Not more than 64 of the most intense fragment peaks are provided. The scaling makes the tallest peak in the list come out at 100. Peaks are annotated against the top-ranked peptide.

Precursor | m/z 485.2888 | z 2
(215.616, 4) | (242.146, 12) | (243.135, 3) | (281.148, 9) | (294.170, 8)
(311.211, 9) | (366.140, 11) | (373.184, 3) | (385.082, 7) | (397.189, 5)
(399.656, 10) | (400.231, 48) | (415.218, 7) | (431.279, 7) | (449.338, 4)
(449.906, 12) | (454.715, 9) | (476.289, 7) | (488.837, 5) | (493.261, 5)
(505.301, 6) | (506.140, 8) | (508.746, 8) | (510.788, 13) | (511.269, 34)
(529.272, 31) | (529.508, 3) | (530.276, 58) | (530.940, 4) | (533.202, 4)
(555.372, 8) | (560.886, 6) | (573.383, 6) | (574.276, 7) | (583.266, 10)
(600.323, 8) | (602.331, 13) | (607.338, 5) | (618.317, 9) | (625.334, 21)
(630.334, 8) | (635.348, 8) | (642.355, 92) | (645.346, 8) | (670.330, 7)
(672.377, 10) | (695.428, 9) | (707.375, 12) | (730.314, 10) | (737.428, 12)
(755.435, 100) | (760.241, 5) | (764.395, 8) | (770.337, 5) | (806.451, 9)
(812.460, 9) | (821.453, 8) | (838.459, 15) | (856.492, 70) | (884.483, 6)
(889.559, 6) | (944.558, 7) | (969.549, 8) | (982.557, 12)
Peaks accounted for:
400.23  y4
529.27  y5 +E
642.36  y6 +I
755.44  y7 +L
856.49  y8 +T
511.27  y5-H2O
625.33  y6-NH3
737.43  y7-H2O
476.29  prec-H2O(2+)
243.14  int IE
Sequence: LTLIEAGPR
Probability correct: 0.99
Alternatives: none in contention
Mods: none; Formula: C43H76N12O13; Calculated monoisotopic mass: 968.5655 Da; Mass error: -2.5 ppm; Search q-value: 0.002

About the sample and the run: Digest: trypsin. Instrument = timsTOF Pro.